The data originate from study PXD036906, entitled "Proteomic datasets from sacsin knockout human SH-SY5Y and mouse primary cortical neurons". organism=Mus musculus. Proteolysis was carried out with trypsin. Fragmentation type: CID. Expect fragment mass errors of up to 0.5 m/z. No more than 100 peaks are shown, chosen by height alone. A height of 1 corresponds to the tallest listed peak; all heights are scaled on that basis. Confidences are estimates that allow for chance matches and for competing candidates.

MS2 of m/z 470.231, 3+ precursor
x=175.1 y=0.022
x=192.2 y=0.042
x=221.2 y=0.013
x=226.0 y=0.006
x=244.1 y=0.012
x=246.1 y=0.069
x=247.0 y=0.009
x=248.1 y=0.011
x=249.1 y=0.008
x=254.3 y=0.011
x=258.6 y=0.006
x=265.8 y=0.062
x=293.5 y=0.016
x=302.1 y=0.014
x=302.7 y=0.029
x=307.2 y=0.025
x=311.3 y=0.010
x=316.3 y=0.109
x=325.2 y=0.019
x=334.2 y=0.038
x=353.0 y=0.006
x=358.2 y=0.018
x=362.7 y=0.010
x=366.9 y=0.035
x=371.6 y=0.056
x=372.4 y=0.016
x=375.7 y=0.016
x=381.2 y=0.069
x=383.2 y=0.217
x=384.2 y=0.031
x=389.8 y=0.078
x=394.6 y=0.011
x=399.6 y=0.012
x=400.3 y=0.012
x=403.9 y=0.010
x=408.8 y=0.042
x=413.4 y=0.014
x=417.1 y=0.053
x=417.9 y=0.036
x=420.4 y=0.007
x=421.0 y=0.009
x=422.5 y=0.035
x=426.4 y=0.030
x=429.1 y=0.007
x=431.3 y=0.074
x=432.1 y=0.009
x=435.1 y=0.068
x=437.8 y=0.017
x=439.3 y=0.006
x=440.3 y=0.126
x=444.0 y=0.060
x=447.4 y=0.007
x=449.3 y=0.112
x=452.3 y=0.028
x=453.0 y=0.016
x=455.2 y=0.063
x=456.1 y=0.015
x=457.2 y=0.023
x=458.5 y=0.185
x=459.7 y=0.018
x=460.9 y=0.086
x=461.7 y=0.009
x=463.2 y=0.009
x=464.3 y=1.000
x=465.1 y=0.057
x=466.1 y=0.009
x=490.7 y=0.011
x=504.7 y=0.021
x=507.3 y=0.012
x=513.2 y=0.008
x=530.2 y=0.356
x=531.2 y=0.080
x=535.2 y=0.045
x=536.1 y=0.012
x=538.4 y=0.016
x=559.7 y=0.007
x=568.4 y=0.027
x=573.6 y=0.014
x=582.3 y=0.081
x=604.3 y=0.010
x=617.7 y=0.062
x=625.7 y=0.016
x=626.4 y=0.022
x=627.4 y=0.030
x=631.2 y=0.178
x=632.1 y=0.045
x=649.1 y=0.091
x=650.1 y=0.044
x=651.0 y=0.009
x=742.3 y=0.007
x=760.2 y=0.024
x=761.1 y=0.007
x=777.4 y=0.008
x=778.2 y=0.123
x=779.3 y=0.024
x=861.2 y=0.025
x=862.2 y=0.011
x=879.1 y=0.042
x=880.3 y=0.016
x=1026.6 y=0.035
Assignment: [TMT6plex]-SW[Dioxidation]NETFHAR, strong
PTMs: a TMT 6/10/11-plex tag on the N-terminus and dioxidation on W2
Formula: C59[13C]4H90N17[15N]O19
Monoisotopic mass: 1407.6734 Da
Bonds covered: 7 of 8
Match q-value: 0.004
Source protein: ATP synthase peripheral stalk subunit d, mitochondrial (Atp5pd, Q9DCX2)
Position in protein: 33-41
Protein's organism: Mus musculus
Annotated peaks:
ion	m/z
y1	175.1
y2	246.1
y3	383.2
y4	530.2
y4++	265.8
y5++	316.3
b2	535.2
b3	649.1
b4	778.2
b5++	440.3
b7++	582.3
b8++	617.7
y5 or b3-H2O	631.2
p-H2O+++	464.3
y3 isotope	384.2
y4 isotope	531.2
b2 isotope	536.1
b3 isotope	650.1
b4 isotope	779.3